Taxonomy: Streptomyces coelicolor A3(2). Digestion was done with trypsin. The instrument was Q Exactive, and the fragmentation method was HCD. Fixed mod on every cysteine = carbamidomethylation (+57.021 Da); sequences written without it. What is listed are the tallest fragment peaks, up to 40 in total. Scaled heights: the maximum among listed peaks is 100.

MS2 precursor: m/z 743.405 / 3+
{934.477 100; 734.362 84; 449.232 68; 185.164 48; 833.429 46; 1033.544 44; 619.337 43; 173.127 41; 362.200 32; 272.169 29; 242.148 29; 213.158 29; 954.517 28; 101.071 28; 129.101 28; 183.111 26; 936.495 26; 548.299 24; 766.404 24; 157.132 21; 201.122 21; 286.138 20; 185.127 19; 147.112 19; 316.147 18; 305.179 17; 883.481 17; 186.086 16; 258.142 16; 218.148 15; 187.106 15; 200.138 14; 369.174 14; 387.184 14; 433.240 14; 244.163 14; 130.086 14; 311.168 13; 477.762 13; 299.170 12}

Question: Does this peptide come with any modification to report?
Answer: No modifications to list.

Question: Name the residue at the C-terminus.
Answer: Residue: lysine (K).

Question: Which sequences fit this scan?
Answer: VLGQGEISVALQVTVDAVSGSAK
Chance of being right: 99%

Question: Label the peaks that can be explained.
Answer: 101.071 Q immonium, 129.101 y1-H2O, 130.086 y1-NH3, 147.112 y1, 157.132 internal AL-CO, 185.127 internal AL, 185.164 a2, 186.086 internal GQ, 187.106 internal SV, 200.138 y2-H2O, 201.122 y2-NH3, 213.158 b2, 218.148 y2, 242.148 internal LQ, 258.142 internal SVA, 286.138 internal VDA, 299.170 internal LGQ, 305.179 y3, 316.147 internal TVD, 362.200 y4, 387.184 internal GEIS, 449.232 y5, 548.299 y6, 619.337 y7, 734.362 y8, 766.404 b8-H2O, 833.429 y9, 883.481 b9, 934.477 y10, 954.517 b10, 1033.544 y11

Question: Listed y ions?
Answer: y1, y2, y3, y4, y5, y6, y7, y8, y9, y10 and y11.